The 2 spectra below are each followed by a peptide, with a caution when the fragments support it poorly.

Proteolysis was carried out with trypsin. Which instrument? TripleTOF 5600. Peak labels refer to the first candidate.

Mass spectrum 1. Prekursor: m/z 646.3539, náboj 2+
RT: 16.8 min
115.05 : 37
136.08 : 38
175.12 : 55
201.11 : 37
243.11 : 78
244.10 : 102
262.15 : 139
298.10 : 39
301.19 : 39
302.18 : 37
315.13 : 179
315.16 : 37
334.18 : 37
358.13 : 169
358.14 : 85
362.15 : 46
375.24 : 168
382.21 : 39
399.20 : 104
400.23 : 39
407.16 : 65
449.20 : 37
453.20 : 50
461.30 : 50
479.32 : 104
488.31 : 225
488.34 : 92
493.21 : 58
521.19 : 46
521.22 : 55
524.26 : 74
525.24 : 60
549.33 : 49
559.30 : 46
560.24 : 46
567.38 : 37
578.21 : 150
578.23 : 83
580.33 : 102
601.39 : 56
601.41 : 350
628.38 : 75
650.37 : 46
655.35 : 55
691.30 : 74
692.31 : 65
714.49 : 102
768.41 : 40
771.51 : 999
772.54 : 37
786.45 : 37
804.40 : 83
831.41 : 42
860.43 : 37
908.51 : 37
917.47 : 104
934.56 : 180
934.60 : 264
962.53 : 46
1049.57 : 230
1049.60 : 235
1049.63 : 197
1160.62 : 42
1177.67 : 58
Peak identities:
mz,ion
375.24,y3 +SLR
488.31,y4 +L
601.41,y5 +L
1049.60,y9
1177.67,y10 +Q
243.11,b2 +NQ
691.30,b6
804.40,b7 +L
917.47,b8 +L
1160.62,y10-NH3
580.33,y10-H2O++
136.08,imm(Y)
Top candidate: NQEYGVLLSLR
P(correct): 0.35
Not ruled out: something else (confidence 0.65)

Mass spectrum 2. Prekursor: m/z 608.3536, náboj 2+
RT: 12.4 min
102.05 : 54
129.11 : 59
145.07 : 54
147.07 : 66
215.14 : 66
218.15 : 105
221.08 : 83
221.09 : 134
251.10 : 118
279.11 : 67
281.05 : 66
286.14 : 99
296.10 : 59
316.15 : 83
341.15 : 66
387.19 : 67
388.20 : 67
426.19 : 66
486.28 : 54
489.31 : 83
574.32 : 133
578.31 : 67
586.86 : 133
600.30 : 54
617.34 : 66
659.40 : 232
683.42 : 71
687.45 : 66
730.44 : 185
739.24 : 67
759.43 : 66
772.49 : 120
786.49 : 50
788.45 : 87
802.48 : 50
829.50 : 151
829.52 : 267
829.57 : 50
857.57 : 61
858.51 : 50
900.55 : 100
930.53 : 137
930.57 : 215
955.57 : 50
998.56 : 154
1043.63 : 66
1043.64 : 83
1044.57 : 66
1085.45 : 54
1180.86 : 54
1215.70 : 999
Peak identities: none
Top candidate: unidentified